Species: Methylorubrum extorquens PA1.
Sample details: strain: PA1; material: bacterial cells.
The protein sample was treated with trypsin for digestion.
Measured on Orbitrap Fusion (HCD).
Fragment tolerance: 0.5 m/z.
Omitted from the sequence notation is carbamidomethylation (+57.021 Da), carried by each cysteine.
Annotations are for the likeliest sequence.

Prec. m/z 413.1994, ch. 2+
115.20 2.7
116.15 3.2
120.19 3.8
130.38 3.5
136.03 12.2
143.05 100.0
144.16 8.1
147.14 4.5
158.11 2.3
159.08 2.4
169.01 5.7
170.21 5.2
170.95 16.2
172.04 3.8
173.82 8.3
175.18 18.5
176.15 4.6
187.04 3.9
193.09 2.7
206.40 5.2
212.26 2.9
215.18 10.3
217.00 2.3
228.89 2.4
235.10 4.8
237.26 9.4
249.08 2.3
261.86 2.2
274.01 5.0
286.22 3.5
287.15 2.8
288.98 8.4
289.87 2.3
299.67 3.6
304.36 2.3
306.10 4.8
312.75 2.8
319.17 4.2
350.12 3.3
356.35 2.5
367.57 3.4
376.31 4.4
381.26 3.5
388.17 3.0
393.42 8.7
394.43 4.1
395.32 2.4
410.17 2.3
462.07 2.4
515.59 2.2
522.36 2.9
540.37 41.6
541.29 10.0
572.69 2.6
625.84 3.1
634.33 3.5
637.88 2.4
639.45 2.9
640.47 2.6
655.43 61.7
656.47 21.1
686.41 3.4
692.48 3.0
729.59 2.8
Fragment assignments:
ion	m/z
y1	175.18
y2	306.10
y3	393.42
y4	540.37
y5	655.43
b2	170.95
b3	286.22
y4-H2O	522.36
a2	143.05
F immonium	120.19
y4+i	541.29
y5+i	656.47
Rank 1: AVDFSMR
Match confidence: almost certain
Error: -1.0 ppm
From protein: Small ribosomal subunit protein uS2 (rpsB, A9W4G3)
Species: Methylorubrum extorquens
Precursor neutral mass: 824.384 Da
Residues the ladder does not order: A1-V2